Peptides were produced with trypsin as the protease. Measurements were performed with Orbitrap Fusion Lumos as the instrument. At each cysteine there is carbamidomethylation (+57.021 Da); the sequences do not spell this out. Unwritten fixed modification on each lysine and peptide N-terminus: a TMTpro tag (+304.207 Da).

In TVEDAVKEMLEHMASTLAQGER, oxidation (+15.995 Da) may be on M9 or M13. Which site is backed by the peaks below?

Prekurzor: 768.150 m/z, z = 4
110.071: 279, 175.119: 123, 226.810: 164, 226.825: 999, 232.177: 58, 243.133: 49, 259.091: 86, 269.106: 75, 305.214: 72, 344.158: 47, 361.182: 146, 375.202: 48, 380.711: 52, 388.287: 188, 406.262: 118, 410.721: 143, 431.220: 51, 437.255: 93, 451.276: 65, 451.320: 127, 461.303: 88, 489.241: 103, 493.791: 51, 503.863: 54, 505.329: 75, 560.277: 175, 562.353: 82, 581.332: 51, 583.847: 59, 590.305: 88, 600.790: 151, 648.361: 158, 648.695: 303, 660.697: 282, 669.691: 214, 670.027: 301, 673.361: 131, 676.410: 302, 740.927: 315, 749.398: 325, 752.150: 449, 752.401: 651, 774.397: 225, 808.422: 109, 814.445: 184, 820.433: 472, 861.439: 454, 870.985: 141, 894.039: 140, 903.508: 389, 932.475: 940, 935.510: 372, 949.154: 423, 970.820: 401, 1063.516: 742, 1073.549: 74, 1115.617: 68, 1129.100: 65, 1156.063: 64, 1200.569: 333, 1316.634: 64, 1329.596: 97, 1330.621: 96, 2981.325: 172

The site turns out to be M9: TVEDAVKEM(ox)LEHMASTLAQGER. Evidence: b11++ at 935.510, y10 at 1063.516 and y11 at 1200.569. Fits M9. Does not fit M13.

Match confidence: 99%
Fragment ions: 175.119 is y1; 361.182 is y3; 489.241 is y4; 560.277 is y5; 673.361 is y6; 861.439 is y8; 431.220 is y8++; 932.475 is y9; 1063.516 is y10; 1200.569 is y11; 600.790 is y11++; 406.262 is b1; 505.329 is b2; 749.398 is b4; 820.433 is b5; 676.410 is b7++; 740.927 is b8++; 814.445 is b9++; 870.985 is b10++; 935.510 is b11++; 669.691 is b12+++; 344.158 is y3-NH3; 752.150 is parent-CH4SO++++; 243.133 is internal LE; 269.106 is internal HM; 562.353 is internal KE; 110.071 is H immonium; 305.214 is cleaved tag; 670.027 is b12+++ isotope; 752.401 is parent-CH4SO++++ isotope